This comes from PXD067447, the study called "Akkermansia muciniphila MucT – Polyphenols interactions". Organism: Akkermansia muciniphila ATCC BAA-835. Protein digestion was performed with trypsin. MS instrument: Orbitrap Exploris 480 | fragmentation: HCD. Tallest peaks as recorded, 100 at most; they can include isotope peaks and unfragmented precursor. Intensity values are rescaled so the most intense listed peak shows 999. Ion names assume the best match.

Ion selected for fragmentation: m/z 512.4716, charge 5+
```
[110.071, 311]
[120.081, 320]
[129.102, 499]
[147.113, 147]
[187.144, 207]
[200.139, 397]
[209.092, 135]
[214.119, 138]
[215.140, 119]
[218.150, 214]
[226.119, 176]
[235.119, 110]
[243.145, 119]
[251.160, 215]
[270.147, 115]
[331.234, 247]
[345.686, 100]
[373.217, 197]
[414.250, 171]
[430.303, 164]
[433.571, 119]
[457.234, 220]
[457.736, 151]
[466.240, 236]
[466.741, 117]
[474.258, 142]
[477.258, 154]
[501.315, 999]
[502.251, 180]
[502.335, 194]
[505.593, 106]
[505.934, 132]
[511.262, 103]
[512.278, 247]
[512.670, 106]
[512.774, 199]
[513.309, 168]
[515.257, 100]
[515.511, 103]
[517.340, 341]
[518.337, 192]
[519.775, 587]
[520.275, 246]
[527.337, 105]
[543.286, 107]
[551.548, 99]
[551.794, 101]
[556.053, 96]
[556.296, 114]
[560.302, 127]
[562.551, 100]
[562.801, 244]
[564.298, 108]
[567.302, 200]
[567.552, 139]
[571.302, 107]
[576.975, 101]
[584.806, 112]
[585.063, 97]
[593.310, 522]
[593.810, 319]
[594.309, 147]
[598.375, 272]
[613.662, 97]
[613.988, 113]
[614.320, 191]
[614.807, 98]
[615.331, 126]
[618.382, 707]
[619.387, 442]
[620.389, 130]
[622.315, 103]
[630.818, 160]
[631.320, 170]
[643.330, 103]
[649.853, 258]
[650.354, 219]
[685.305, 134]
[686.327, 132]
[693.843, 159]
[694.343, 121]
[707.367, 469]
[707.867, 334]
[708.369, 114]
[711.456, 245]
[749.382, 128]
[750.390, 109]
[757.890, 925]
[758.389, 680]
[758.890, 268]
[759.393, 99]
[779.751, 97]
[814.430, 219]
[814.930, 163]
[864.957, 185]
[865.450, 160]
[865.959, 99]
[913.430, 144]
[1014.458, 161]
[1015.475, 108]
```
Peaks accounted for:
m/z 147.113: y1 +K
m/z 501.315: y4 +PTR
m/z 251.160: y4^2+
m/z 519.775: y8^2+
m/z 593.310: y9^2+ +F
m/z 649.853: y10^2+ +L
m/z 433.571: y10^3+
m/z 707.367: y11^2+ +D
m/z 757.890: y12^2+ +T
m/z 505.593: y12^3+
m/z 814.430: y13^2+ +L
m/z 543.286: y13^3+
m/z 864.957: y14^2+ +T
m/z 576.975: y14^3+
m/z 502.251: b4
m/z 615.331: b5 +I
m/z 466.240: b8^2+ +SQT
m/z 630.818: b11^2+ +LTD
m/z 129.102: y1-H2O
m/z 584.806: y9-NH3^2+
m/z 749.382: y12-NH3^2+
m/z 457.234: b8-H2O^2+
m/z 564.298: b10-H2O^2+
m/z 622.315: b11-NH3^2+
m/z 200.139: a2
m/z 474.258: a4
m/z 187.144: internal TL-CO
m/z 215.140: internal TL
m/z 110.071: Imm-H
m/z 120.081: Imm-F
m/z 457.736: b8-H2O^2+ isotope
m/z 466.741: b8^2+ isotope
m/z 520.275: y8^2+ isotope
m/z 593.810: y9^2+ isotope
m/z 594.309: y9^2+ 2nd isotope
m/z 631.320: b11^2+ isotope
m/z 650.354: y10^2+ isotope
m/z 707.867: y11^2+ isotope
m/z 708.369: y11^2+ 2nd isotope
m/z 758.389: y12^2+ isotope
m/z 758.890: y12^2+ 2nd isotope
m/z 759.393: y12^2+ 3rd isotope
m/z 814.930: y13^2+ isotope
Ranking:
1. NLHHISQTLTDLFHREDPTRK | confident
Molecular formula: C111H176N36O34 | Calculated mass: 2557.3150 Da | Error: +2.6 ppm | Bond coverage: 11 of 20 | Precursor neutral mass: 2557.322 Da | Residues the ladder does not order: N1-H4, S6-Q7, H14-D17, P18-R20